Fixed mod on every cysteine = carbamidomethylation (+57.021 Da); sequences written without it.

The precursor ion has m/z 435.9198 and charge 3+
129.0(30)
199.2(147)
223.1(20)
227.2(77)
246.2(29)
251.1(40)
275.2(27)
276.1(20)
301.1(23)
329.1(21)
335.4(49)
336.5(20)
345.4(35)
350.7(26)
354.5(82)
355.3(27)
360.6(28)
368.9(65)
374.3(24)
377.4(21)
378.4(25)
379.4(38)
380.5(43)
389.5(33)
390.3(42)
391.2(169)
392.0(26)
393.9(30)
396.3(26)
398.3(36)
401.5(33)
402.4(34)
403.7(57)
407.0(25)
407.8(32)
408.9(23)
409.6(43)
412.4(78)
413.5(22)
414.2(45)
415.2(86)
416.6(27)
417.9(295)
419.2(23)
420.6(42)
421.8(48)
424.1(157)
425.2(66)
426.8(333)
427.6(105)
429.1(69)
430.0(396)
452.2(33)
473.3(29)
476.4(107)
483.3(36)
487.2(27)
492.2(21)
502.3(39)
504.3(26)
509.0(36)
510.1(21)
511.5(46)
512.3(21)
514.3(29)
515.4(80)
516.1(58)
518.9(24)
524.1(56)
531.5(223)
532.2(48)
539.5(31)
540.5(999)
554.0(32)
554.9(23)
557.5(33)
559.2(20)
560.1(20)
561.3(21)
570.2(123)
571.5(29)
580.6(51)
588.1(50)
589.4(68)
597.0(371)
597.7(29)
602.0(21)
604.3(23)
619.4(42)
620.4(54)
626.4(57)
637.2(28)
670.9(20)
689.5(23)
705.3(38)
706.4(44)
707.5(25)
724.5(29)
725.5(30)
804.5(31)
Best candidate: ILKFPHSAHQK
Probability: 99%
Alternative assignments: none
Formula: C61H96N18O14 | Calculated monoisotopic mass: 1304.7353 Da | Bond coverage: 8 of 10 | Species: Homo sapiens | Precursor neutral mass: 1304.738 Da | Peptide ends: one end was not made by the enzyme
Peak assignments:
a2: 199.2
b2: 227.2
y2: 275.2
y6++: 354.5
p-H2O+++: 430.0
y8++: 476.4
y4: 483.3
b4: 502.3
y9-H2O++: 531.5
y9++: 540.5
y5: 570.2
y10++: 597.0
y7: 804.5

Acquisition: Species of origin: Homo sapiens. Sample conditions: strain: U1 (HIV-1 infected promonocytic cell line); material: cell lysate, PMA-differentiated monocyte-derived macrophages; treatment: biotinylated cannabidiol bait; extract: streptavidin pull-down, low salt wash (TNE50 + 0.1% NP40). Digest: trypsin. Setup: Orbitrap Fusion, CID. Expect fragment mass errors of up to 0.5 m/z.